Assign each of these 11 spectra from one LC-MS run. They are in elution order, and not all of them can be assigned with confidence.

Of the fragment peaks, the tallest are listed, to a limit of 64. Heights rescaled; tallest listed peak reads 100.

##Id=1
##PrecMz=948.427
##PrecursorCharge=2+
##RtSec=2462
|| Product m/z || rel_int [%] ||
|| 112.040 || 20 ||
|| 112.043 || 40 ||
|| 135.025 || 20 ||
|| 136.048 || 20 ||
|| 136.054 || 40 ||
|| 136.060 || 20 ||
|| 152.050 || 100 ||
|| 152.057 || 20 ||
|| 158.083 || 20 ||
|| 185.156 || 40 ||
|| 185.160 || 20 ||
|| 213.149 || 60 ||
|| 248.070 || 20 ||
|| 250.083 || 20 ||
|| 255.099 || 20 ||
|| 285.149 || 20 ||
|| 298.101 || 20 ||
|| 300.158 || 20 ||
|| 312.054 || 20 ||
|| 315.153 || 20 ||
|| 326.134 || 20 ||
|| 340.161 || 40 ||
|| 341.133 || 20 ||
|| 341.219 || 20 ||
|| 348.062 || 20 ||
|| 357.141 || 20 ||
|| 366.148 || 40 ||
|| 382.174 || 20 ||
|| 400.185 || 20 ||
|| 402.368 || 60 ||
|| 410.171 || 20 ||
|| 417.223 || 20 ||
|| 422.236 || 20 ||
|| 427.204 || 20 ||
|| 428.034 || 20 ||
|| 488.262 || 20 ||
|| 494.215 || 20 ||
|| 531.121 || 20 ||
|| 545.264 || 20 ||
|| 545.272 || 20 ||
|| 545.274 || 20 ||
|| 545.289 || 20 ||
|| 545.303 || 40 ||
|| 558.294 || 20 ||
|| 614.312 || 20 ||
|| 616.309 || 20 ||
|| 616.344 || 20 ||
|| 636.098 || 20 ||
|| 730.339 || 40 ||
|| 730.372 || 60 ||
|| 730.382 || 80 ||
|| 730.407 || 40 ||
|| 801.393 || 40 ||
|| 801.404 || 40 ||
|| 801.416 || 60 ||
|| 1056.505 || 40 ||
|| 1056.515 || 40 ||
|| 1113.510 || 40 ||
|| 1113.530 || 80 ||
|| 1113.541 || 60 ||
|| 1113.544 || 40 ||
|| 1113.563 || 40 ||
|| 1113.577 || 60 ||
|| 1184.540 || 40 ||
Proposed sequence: VLAGGSEAGGS[Phospho]EAGGAGAGAGGR
How sure: highly likely, 90%
PTMs: phosphorylation on S11; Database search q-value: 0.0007; Protein: glutamate-5-semialdehyde dehydrogenase (CHLRE_03g146527v5, A0A2K3DVH9)
Peak assignments: 417.22 = y5, 488.26 = y6, 545.27 = y7, 616.31 = y8, 730.37 = y10, 801.39 = y11, 341.22 = b4, 614.31 = b7, 1113.51 = y15-H3PO4, 1184.54 = y16-H3PO4

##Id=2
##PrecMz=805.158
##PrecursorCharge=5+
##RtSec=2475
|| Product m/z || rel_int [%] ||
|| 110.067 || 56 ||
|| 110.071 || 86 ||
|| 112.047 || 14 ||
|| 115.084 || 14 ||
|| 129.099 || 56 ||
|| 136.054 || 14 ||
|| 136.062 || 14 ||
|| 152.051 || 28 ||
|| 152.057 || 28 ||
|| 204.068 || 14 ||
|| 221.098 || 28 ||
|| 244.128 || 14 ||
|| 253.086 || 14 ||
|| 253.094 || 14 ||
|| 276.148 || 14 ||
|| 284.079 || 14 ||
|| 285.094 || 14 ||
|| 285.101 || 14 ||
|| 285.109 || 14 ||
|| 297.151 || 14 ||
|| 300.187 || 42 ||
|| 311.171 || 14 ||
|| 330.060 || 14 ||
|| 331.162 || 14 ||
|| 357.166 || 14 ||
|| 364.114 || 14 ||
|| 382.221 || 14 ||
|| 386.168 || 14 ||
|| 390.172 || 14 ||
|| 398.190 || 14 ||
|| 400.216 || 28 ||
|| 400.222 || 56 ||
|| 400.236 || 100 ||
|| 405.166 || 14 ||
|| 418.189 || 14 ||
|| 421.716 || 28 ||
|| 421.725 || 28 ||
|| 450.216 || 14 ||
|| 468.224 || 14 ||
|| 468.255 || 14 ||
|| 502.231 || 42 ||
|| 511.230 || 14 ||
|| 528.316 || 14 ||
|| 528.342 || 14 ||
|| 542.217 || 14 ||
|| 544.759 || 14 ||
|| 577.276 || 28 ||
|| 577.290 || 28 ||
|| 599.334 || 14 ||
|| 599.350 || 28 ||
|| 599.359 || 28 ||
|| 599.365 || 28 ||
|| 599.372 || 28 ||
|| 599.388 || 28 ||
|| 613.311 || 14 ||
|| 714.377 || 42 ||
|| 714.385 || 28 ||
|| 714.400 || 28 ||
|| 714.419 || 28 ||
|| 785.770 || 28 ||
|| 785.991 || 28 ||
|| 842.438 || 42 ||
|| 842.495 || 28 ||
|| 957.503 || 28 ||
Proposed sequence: HM[Oxidation]QEVHGVS[Phospho]IQHDSDDERDKEAPAAGEDGADAKPQR
How sure: less likely, 30%
Lower-ranked matches: HM[Oxidation]QEVHGVSIQHDS[Phospho]DDERDKEAPAAGEDGADAKPQR - less likely, 25%
The peaks do not settle the modification site.
Peak assignments for the first candidate: 400.24 = y3, 528.32 = y4, 599.37 = y5, 300.19 = y5++, 714.39 = y6, 842.44 = y8, 421.73 = y8++, 285.10 = b2, 382.22 = y3-H2O, 502.23 = b9-H3PO4++, 542.22 = b9-H2O++, 311.17 = internal APAA, 110.07 = immonium H

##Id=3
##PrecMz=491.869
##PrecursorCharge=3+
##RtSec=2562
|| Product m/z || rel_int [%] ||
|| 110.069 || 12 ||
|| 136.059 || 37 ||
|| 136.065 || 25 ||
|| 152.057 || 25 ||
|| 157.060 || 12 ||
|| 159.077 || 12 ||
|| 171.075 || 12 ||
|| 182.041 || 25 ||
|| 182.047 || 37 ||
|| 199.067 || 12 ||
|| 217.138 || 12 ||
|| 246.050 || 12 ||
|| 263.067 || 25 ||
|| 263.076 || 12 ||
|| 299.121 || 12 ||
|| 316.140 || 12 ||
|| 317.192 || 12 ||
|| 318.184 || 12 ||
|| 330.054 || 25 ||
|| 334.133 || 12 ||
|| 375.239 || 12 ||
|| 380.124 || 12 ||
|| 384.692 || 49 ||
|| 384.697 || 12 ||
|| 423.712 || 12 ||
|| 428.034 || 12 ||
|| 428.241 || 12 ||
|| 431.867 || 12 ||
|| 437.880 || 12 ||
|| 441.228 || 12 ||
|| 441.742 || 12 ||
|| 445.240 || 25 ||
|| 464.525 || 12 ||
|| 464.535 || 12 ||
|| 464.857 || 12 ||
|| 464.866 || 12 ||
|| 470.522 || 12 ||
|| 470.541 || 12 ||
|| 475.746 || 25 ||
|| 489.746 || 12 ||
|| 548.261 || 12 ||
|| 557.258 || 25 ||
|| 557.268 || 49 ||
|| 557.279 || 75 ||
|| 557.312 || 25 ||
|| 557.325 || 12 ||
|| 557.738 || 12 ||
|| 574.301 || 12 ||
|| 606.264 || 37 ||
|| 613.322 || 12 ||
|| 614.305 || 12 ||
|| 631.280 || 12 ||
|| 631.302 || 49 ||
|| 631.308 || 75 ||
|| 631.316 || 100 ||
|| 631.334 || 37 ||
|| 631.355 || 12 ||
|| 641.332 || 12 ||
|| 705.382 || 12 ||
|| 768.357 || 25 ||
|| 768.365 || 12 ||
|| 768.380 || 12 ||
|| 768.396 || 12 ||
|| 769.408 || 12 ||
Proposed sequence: DM[Oxidation]YS[Phospho]IHGEQAAR
How sure: highly likely, 85%
Lower-ranked matches: DM[Oxidation]Y[Phospho]SIHGEQAAR - less likely, 10%
The peaks do not settle the modification site.
PTMs: oxidation on M2 and phosphorylation on S4; Protein: Protein kinase domain-containing protein (CHLRE_03g168150v5, A0A2K3DWW9)
Peak assignments for the first candidate: 317.19 = y3, 574.30 = y5, 631.32 = y6, 768.38 = y7, 384.69 = y7++, 441.23 = y8++, 606.26 = y10++, 263.07 = b2, 557.27 = y5-NH3, 475.75 = y9-H3PO4++, 557.28 = y10-H3PO4++, 110.07 = immonium H

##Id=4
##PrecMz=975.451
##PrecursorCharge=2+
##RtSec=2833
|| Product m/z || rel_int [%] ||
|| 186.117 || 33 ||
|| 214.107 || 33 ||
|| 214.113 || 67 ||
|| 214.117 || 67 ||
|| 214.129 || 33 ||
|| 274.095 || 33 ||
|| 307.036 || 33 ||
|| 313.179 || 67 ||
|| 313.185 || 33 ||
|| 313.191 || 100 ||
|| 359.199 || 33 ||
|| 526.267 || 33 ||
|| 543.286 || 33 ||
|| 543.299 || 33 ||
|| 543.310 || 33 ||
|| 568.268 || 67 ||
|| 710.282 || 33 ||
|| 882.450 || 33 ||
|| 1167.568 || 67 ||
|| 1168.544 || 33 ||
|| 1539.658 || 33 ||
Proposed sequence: VNVVSADGGNGNGVS[Phospho]PSPSR
How sure: more likely than not, 80%
Lower-ranked matches: VNVVSADGGNGNGVSPS[Phospho]PSR - less likely, 5%
The peaks do not settle the modification site.
Protein: Kinesin-like protein (CHLRE_03g145107v5, A0A2K3DV85)
Peak assignments for the first candidate: 359.20 = y3, 543.29 = y5, 710.28 = y6, 214.12 = b2, 313.19 = b3

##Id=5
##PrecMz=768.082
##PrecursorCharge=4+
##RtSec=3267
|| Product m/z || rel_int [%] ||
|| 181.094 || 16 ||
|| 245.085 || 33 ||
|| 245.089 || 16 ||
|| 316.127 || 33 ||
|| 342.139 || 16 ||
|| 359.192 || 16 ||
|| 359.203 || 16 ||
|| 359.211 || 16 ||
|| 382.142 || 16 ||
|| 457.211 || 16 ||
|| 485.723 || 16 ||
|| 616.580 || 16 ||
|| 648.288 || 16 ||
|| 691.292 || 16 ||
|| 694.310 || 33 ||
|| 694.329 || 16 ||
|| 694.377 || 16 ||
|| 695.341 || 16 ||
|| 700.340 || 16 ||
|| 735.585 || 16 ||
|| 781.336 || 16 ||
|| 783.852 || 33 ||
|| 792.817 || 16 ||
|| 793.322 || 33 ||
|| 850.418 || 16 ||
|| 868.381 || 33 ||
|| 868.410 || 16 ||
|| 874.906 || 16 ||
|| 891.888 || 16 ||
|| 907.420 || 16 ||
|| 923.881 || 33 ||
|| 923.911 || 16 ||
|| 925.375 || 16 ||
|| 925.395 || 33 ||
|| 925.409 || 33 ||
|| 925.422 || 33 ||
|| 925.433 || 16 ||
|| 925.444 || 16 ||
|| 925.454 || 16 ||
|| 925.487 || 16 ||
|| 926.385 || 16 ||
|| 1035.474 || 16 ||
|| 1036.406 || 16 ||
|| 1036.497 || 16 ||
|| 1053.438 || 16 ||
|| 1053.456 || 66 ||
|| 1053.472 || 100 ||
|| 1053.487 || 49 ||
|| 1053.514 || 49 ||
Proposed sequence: RDDTVM[Oxidation]SHSVFGSS[Phospho]PM[Oxidation]AVQGSSGYDSPR
How sure: less likely, 20%
Lower-ranked matches: RDDTVM[Oxidation]S[Phospho]HSVFGSSPM[Oxidation]AVQGSSGYDSPR - less likely, 10%; RDDTVM[Oxidation]SHS[Phospho]VFGSSPM[Oxidation]AVQGSSGYDSPR - less likely, 10%; RDDT[Phospho]VM[Oxidation]SHSVFGSSPM[Oxidation]AVQGSSGYDSPR - less likely, 10%
The peaks do not settle the modification site.
Peak assignments for the first candidate: 359.20 = y3, 694.31 = y6, 781.34 = y7, 868.38 = y8, 925.40 = y9, 1053.46 = y10, 792.82 = b14-H2O++

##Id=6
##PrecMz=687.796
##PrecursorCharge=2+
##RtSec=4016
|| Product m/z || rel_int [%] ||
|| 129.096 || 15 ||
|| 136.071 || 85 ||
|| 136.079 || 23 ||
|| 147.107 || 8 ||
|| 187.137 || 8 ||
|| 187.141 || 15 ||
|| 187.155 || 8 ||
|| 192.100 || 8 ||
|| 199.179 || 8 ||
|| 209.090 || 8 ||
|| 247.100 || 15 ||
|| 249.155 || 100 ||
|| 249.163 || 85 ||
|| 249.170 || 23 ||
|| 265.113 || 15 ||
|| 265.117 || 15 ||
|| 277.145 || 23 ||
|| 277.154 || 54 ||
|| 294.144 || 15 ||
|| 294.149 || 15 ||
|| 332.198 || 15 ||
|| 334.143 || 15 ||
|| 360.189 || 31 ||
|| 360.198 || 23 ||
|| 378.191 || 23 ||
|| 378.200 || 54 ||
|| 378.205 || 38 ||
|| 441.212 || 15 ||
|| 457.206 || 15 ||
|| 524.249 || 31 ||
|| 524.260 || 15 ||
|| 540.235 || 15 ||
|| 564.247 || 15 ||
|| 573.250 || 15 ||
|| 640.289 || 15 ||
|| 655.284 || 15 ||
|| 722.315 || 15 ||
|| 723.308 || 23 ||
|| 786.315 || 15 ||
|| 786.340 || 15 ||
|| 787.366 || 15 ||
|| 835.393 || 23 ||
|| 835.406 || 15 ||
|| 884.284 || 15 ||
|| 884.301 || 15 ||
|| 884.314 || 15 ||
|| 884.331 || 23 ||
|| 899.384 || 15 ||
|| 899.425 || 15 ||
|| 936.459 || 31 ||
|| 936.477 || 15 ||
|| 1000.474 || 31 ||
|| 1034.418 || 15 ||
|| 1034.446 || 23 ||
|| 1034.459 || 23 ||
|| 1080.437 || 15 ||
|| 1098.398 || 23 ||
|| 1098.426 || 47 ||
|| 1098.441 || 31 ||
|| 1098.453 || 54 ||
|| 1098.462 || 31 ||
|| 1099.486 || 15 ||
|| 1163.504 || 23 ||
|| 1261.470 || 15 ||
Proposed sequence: LYTLMDT[Phospho]YM[Oxidation]K
How sure: highly likely, 90%
Lower-ranked matches: LYTLM[Oxidation]DT[Phospho]YMK - less likely, 5%
The peaks do not settle the modification site.
PTMs: phosphorylation on T7 and oxidation on M9; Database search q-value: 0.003
Peak assignments for the first candidate: 294.15 = y2, 457.21 = y3, 884.30 = y6, 1098.43 = y8, 1261.47 = y9, 277.15 = b2, 378.21 = b3, 655.28 = y5-H3PO4, 786.32 = y6-H3PO4, 899.38 = y7-H3PO4, 1163.50 = y9-H3PO4, 360.19 = b3-H2O, 249.16 = a2, 136.08 = immonium Y

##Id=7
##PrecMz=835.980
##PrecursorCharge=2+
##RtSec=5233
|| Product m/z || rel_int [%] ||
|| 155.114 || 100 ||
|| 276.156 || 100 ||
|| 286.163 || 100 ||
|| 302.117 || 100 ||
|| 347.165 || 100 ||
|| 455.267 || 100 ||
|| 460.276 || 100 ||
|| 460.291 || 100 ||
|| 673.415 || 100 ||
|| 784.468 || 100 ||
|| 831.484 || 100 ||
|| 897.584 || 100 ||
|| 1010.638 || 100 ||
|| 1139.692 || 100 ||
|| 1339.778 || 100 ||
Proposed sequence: ISMTVELINPIAIEK
How sure: highly likely, 90%
PTMs: none; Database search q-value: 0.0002; Protein: Elongation factor Tu, chloroplastic (tufA, P17746)
Peak assignments: 276.16 = y2, 460.28 = y4, 784.47 = y7, 1010.64 = y9, 1339.78 = y12

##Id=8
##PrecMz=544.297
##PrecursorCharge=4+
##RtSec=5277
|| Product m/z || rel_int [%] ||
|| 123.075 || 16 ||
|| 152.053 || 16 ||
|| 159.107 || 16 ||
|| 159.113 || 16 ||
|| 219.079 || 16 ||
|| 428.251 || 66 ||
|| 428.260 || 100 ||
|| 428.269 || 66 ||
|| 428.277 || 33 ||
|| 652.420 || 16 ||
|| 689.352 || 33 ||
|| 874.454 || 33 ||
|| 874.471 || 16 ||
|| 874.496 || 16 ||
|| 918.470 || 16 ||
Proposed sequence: SVYEPLATGLVAVDAM[Oxidation]IPVGR
How sure: about even, 60%
Peak assignments: 428.26 = y4, 874.45 = y8, 689.35 = b6, 918.47 = b9, 159.11 = a2, 219.08 = internal AM[Oxidation]

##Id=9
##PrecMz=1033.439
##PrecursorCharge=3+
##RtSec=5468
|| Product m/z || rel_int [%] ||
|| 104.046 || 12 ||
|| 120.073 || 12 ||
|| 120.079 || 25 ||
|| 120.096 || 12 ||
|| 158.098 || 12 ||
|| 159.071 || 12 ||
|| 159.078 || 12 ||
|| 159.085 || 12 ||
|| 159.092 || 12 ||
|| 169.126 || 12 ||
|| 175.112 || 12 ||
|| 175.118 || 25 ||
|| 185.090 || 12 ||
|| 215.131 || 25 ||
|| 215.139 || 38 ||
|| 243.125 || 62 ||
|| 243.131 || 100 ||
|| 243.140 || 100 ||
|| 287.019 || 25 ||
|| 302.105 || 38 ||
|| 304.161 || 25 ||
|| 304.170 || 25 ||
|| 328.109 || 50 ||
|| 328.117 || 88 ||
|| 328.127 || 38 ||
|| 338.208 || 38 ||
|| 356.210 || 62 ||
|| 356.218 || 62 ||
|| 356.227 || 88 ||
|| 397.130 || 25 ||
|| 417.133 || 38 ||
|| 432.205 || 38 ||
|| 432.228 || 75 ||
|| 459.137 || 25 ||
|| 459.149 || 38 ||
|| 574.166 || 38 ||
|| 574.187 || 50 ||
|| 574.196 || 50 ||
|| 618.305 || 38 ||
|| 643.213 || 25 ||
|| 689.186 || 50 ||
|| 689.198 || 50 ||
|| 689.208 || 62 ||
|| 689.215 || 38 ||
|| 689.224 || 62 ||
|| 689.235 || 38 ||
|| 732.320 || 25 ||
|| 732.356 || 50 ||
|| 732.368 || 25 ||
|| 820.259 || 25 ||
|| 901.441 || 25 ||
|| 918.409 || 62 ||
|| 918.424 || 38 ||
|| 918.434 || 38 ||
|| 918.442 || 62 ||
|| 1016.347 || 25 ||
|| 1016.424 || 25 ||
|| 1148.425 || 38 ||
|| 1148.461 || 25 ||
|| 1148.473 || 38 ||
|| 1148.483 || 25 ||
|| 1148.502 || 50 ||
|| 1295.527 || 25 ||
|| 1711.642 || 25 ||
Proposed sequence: ELLMPDDMDDLVDADDFDDGENWQER
How sure: highly likely, 90%
PTMs: none; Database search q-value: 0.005
Peak assignments: 175.12 = y1, 304.16 = y2, 432.23 = y3, 618.31 = y4, 732.36 = y5, 918.41 = y7, 1148.46 = y9, 1295.53 = y10, 1711.64 = y14, 243.13 = b2, 356.22 = b3, 1016.42 = y8-NH3, 338.21 = b3-H2O, 215.14 = a2, 689.21 = internal PDDMDD, 120.08 = immonium F, 159.09 = immonium W

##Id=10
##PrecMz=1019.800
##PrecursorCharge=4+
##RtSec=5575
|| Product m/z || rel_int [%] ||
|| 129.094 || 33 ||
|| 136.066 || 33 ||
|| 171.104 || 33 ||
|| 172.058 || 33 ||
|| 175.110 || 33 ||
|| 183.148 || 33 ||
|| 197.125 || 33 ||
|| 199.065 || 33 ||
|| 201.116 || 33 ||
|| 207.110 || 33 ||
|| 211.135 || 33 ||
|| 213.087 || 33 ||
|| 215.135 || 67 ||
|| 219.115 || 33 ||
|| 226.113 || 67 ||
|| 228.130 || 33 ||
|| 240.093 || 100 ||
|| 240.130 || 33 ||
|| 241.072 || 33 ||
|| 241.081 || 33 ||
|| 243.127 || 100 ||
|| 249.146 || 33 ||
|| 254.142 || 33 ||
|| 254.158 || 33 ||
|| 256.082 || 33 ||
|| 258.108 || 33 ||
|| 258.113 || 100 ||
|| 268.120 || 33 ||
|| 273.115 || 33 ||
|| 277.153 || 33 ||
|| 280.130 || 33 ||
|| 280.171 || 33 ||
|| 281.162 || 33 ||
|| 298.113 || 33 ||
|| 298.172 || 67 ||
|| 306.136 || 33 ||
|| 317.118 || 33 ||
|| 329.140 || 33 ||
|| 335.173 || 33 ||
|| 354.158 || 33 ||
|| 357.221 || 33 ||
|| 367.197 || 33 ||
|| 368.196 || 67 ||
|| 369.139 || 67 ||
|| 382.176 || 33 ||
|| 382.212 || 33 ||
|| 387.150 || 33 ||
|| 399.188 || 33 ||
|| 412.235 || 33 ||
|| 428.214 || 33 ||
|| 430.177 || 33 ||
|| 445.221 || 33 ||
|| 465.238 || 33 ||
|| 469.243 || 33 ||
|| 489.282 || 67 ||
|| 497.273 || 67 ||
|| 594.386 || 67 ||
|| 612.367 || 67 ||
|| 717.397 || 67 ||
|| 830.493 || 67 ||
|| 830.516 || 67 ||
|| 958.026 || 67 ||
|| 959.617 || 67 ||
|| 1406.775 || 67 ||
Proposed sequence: EILKQPQSSPLSVEEQVASLYAGTNGYLDKLEVSQVR
How sure: about even, 60%
Peak assignments: 489.28 = y4, 717.40 = y6, 1406.78 = y12, 612.37 = b5, 298.17 = b5-NH3++, 497.27 = b9-H2O++

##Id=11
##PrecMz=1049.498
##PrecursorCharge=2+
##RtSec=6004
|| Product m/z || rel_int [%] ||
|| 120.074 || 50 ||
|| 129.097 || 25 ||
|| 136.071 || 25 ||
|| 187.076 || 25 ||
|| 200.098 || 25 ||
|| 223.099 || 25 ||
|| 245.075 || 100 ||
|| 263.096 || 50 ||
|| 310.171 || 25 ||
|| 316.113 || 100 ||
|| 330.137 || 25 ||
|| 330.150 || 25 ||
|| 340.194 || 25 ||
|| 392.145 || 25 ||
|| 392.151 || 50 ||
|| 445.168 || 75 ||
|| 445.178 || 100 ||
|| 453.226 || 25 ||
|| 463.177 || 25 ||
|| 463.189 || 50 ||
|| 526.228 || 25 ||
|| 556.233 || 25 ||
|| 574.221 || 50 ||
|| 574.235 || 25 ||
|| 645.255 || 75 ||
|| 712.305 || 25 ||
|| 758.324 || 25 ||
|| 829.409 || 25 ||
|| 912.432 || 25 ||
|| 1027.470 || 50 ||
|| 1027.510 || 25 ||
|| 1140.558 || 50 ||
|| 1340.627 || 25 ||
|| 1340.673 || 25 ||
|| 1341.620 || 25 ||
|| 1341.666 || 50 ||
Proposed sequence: [Gln->pyro-Glu]-QAFDEAIAELDSLGEESYK
How sure: almost certain, 99%
PTMs: cyclisation to pyroglutamate on the N-terminus; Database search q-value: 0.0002; Protein: 14-3-3-like protein (P52908)
Peak assignments: 310.17 = y2, 712.31 = y6, 912.43 = y8, 1027.47 = y9, 1140.56 = y10, 1340.63 = y12, 330.15 = b3, 445.17 = b4, 574.22 = b5, 645.26 = b6, 758.32 = b7, 316.11 = internal DEA, 392.15 = internal FDE, 1341.62 = y12 isotope

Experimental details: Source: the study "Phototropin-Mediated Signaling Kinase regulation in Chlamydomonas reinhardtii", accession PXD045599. Organism of origin: Chlamydomonas reinhardtii. Cell lysis, methanol-chloroform precipitation, trypsin digestion, C18 cleanup, Fe-IMAC phosphopeptide enrichment, nanoUPLC C18 separation, TripleTOF 5600, label-free. Cleaved with trypsin. Note that the instrument was TripleTOF 5600.